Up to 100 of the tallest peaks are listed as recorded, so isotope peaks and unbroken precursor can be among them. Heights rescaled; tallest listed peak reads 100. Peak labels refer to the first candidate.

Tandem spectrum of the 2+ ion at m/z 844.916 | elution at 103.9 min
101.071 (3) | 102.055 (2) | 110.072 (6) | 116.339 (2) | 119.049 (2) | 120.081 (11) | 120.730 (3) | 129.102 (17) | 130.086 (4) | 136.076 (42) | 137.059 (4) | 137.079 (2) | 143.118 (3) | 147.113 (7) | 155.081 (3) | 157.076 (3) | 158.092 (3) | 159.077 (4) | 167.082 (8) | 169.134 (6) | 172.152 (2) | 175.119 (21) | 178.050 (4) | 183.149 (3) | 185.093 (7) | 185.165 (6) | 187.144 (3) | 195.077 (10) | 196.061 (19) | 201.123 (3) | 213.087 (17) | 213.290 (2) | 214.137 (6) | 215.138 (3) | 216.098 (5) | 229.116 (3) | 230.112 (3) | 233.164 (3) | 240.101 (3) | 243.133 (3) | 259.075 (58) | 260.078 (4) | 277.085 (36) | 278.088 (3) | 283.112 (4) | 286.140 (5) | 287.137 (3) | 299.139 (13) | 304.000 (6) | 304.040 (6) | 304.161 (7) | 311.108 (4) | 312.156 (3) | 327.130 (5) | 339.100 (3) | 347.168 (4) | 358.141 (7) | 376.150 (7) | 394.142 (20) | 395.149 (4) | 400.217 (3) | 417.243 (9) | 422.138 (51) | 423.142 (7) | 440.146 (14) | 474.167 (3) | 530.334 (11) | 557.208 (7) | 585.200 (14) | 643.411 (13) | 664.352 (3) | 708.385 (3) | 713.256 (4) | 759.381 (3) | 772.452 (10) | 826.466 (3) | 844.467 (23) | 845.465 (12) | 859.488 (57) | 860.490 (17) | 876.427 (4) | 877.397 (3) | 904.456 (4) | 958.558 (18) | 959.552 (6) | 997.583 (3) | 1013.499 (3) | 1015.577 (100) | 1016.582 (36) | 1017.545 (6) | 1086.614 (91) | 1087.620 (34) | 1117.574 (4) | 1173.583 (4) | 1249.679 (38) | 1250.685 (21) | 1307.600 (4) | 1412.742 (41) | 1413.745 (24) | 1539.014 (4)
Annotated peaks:
102.055 a1
136.076 Y immonium
137.079 Y immonium iso1
158.092 y1-NH3
175.119 y1
213.087 b2-CH4SO
215.138 int(EI-CO)
243.133 int(EI)
259.075 b2-H2O
260.078 b2-H2O iso1
277.085 b2
278.088 b2 iso1
283.112 int(M(ox)Y-CO)
287.137 y2-NH3
304.161 y2
311.108 int(M(ox)Y)
376.150 b3-CH4SO
400.217 y3-NH3
417.243 y3
422.138 b3-H2O
423.142 b3-H2O iso1
440.146 b3
474.167 int(M(ox)YY)
530.334 y4
585.200 b4-H2O
643.411 y5
713.256 b6-H2O
772.452 y6
859.488 y7
860.490 y7 iso1
958.558 y8
1015.577 y9
1016.582 y9 iso1
1086.614 y10
1087.620 y10 iso1
1249.679 y11
1250.685 y11 iso1
1412.742 y12
1413.745 y12 iso1
Proposed peptide: EM(ox)YYAGVSEIIIER
Est. probability: 99%
Competing matches: none close
Modified residues: oxidation on M2; Chemical formula: C75H117N17O25S; Theoretical neutral mass: 1687.8127 Da; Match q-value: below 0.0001; Taxon: Helicobacter cinaedi; Order not fixed by the main ion series: E1-M2

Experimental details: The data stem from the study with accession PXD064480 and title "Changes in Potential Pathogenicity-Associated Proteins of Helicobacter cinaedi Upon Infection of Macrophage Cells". Source species: Helicobacter cinaedi CCUG 18818 = ATCC BAA-847. Recorded for this sample: strain: ATCC BAA-847. Cleaved with trypsin. The mass spectrometer was Q Exactive HF.